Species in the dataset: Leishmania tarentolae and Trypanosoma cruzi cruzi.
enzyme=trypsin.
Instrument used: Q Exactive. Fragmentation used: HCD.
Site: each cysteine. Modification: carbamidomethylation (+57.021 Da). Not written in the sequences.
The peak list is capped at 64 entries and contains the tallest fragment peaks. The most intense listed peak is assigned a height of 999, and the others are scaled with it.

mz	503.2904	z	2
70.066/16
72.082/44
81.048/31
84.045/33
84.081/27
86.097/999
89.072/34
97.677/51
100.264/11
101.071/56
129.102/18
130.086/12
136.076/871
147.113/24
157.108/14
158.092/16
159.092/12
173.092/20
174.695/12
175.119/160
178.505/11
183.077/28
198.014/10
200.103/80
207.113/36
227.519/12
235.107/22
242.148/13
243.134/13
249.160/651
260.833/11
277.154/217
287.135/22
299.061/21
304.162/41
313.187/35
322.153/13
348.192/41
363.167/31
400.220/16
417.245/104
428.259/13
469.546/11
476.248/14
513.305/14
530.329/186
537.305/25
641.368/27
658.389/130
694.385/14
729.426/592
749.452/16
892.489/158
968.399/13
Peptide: LYAQILER
Reliability: 99%
Modified residues: none
Formula: C46H76N12O13
Calculated monoisotopic mass: 1004.5655 Da
Precursor mass error: +0.8 ppm
Bond coverage: 7 of 7
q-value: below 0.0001
Source protein: Kinteoplast poly(A) polymerase complex 1 subunit (LtaPh_3228700, A0A640KPE5)
Protein's organism: Leishmania tarentolae
Neutral mass: 1004.566 Da
Matched peaks: E-18 immonium 84.05; L/I immonium 86.10; Q immonium 101.07; Y immonium 136.08; y1-18 157.11; y1-17 158.09; y1 175.12; int(AQ) 200.10; int(YA-28) 207.11; int(YA) 235.11; int(QI) 242.15; int(LE) 243.13; a2 249.16; b2 277.15; y2-17 287.14; y2 304.16; int(AQI) 313.19; b3 348.19; int(YAQ) 363.17; y3-17 400.22; y3 417.25; b4 476.25; y4-17 513.31; y4 530.33; y5-17 641.37; y5 658.39; y6 729.43; y7 892.49